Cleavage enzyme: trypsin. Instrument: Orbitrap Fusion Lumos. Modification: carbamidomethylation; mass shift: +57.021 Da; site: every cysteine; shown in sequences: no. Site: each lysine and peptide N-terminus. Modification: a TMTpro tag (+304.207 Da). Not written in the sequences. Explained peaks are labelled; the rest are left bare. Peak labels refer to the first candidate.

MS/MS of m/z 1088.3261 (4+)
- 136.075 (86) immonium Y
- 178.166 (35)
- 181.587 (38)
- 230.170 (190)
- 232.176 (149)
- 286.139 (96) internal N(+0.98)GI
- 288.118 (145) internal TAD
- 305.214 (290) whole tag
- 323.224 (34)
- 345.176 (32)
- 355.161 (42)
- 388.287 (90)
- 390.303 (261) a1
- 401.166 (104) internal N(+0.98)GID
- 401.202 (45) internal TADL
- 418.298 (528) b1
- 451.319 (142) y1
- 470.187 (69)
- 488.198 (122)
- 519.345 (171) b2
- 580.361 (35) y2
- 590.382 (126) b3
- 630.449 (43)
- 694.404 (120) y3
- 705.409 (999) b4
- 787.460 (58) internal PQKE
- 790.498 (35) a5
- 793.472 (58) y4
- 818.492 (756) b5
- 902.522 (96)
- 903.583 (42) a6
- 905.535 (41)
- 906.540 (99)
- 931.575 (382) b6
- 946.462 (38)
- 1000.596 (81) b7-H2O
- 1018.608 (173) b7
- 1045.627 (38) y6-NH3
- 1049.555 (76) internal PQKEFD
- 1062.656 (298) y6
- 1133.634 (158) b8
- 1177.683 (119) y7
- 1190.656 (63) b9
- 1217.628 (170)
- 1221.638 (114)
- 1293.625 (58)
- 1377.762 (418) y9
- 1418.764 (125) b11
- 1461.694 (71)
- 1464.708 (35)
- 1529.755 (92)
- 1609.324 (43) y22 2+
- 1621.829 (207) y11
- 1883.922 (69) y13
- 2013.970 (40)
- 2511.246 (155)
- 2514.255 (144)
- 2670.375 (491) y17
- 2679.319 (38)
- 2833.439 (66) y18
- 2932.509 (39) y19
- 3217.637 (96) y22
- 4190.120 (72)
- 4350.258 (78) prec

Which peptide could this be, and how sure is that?
ITADLLSN(+0.98)GIDVYPQKEFDEDAEDRLVNEK (prob. 0.99)

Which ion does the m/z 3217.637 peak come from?
m/z 3217.637 corresponds to y22, i.e. the last 22 residues (GIDVYPQKEFDEDAEDRLVNEK), charge 1+.

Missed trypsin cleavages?
2 missed: after K16 and R25.